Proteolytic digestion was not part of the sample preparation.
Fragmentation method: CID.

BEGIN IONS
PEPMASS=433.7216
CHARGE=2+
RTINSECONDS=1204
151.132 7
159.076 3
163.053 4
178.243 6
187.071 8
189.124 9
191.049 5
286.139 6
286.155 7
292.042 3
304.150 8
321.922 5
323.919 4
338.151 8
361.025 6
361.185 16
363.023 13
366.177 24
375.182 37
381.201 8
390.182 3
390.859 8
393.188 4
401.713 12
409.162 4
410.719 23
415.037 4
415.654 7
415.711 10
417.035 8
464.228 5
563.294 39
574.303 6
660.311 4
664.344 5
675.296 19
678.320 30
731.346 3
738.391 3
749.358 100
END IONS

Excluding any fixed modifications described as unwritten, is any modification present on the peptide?
Negative.

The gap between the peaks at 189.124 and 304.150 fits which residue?
Observed difference: 115.026. Matching residue: aspartate (D). Residue mass: 115.027.

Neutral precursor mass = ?
Take the m/z, subtract 1.00728, multiply what remains by 2, and you get 865.429 Da.

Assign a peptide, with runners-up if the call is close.
1. SPAHAVDAV | 99%

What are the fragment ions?
189.124	y_2 +AV
304.150	y_3 +D
393.188	b_4
464.228	b_5 +A
563.294	b_6 +V
678.320	b_7 +D
749.358	b_8 +A
375.182	b_8^2
286.139	y_3-H2O
664.344	y_7-H2O
381.201	y_8-H2O^2
660.311	b_7-H2O
731.346	b_8-H2O
366.177	b_8-H2O^2
159.076	DA-CO internal
187.071	DA internal

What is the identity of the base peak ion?
The peak at m/z 749.358 is the ion b_8, which here means the first 8 residues (SPAHAVDA), charge 1+.

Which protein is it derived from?
Eukaryotic translation initiation factor 3 subunit B (EIF3B, P55884), residues 239 to 247.

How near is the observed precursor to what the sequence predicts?
The computed m/z is 433.7220; the error is therefore -0.8 ppm.

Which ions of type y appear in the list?
y2 and y3.